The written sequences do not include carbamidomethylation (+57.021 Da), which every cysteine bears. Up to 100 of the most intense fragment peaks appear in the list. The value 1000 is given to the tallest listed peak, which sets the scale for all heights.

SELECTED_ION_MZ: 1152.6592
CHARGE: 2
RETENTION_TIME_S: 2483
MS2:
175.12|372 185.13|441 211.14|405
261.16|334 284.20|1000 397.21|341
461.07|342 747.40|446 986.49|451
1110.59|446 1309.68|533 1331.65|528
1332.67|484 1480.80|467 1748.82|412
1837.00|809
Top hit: ALVIAPLFGIAQGVYFIGIGER
Probability: 90%
Close rivals: none found
Modifications: none; Calculated monoisotopic mass: 2303.3042 Da; Precursor error: -0.1 ppm; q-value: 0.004; Taxon: Mus musculus; Neutral mass: 2303.304 Da; Order taken from the database: A1-L2, I4-A5, P6-I10, A11-Q12, G13-E21
Assignments:
- 175.12: y1+
- 1110.59: y10+
- 1309.68: y12+
- 1837.00: y17+
- 185.13: b2+
- 284.20: b3+
- 211.14: internal PL
- 261.16: internal LF

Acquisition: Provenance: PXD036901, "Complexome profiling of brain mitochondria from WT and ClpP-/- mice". Organism of origin: Mus musculus. The sample: run type: fraction series; material: brain mitochondria; genotype: Clpp knockout; extract: digitonin-solubilised mitochondrial complexes. Enzymatic digestion was performed using trypsin. Precursors were fragmented using HCD; instrument: Q Exactive.